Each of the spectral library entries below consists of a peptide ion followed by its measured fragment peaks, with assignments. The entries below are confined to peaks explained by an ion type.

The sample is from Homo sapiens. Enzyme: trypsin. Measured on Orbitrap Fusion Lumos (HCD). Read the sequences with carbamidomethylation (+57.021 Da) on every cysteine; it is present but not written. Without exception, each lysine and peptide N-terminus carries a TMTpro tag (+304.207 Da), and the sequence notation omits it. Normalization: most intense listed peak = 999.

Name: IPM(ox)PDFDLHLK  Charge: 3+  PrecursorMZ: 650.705
- 418.299 (999) = b1
- 564.405 (765) = y2
- 451.320 (672) = y1
- 351.235 (353) = y3^2
- 701.464 (351) = y3
- 110.071 (344) = immonium H
- 629.373 (325) = p-CH4SO^3
- 662.387 (240) = b3
- 734.910 (219) = y10-CH4SO^2
- 475.182 (218) = internal PDFD
- 390.304 (214) = a1
- 1072.564 (188) = b7-CH4SO
- 644.865 (169) = y8^2
- 598.389 (165) = b3-CH4SO
- 1185.648 (158) = b8-CH4SO
- 251.150 (150) = internal LH
- 245.095 (134) = internal PM(ox)
- 766.909 (127) = y10^2
- 305.214 (125) = tag ion
- 1249.647 (122) = b8
- 407.777 (112) = y4^2
- 814.548 (112) = y4
- 538.825 (112) = y6^2
- 1288.723 (110) = y8
- 719.271 (109) = internal PM(ox)PDFD
- 1136.562 (108) = b7
- 810.469 (87) = b5-CH4SO
- 120.081 (79) = immonium F
- 213.087 (78) = internal PD
- 223.155 (76) = internal LH-CO
- 1468.813 (74) = y10-CH4SO
- 457.174 (73) = internal PM(ox)PD
Confidence: 99%

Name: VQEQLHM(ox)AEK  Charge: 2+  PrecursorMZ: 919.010
- 887.011 (999) = p-CH4SO^2
- 902.525 (227) = b5
- 661.383 (173) = b3
- 451.319 (164) = y1
- 1039.584 (159) = b6
- 404.283 (143) = b1
- 871.494 (129) = y5-CH4SO
- 1011.591 (118) = a6
- 651.400 (117) = y3
- 734.437 (104) = y4-CH4SO
- 532.341 (95) = b2
- 789.442 (78) = b4
- 376.288 (76) = a1
- 1122.622 (65) = b7-CH4SO
- 935.496 (60) = y5
- 305.214 (56) = tag ion
- 984.582 (56) = y6-CH4SO
Confidence: 99%

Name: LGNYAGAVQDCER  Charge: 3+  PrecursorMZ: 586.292
- 589.364 (999) = b3
- 136.076 (729) = immonium Y
- 934.404 (718) = y8
- 707.278 (396) = y5
- 752.427 (383) = b4
- 806.346 (244) = y6
- 579.219 (202) = y4
- 464.192 (184) = y3
- 880.485 (160) = b6
- 175.119 (156) = y1
- 418.299 (154) = b1
- 1005.442 (126) = y9
- 305.214 (125) = tag ion
- 690.251 (114) = y5-NH3
- 724.431 (112) = a4
- 475.320 (112) = b2
- 951.521 (103) = b7
- 877.383 (103) = y7
- 823.464 (83) = b5
- 171.113 (57) = internal AV
Confidence: 99%